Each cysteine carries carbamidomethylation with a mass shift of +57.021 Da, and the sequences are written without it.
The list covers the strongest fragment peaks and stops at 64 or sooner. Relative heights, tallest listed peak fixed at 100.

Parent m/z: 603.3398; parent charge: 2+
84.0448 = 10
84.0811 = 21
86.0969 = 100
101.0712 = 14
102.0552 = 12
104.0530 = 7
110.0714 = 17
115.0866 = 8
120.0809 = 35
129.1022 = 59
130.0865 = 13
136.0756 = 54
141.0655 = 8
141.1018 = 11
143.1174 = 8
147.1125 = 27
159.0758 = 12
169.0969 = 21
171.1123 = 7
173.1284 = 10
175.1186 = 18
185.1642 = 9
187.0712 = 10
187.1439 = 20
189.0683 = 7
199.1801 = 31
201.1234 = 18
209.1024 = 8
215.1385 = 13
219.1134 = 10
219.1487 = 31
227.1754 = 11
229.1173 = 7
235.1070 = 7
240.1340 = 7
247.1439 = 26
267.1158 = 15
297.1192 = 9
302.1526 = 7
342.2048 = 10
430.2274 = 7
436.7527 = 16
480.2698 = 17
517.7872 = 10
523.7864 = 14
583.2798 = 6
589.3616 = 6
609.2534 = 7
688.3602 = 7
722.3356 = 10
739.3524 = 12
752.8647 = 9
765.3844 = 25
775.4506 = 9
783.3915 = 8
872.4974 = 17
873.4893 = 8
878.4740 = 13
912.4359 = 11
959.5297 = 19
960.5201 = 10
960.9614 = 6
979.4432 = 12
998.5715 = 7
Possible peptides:
#1 VFSPWSNLKK (prob. 0.98)
PTMs: none
Share of listed intensity explained: 40%
Neutral mass: 1204.665 Da
Order not fixed by the main ion series: V1-F2, S6-K9
Fragment assignments: 86.10: imm(L/I); 129.10: y1-H2O; 120.08: imm(F); 219.15: a2; 147.11: y1; 247.14: b2; 84.08: imm(K-NH3); 959.53: y8; 872.50: y7; 480.27: y8(2+); 436.75: y7(2+); 130.09: y1-NH3; 775.45: y6; 589.36: y5

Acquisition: Proteolysis was carried out with trypsin.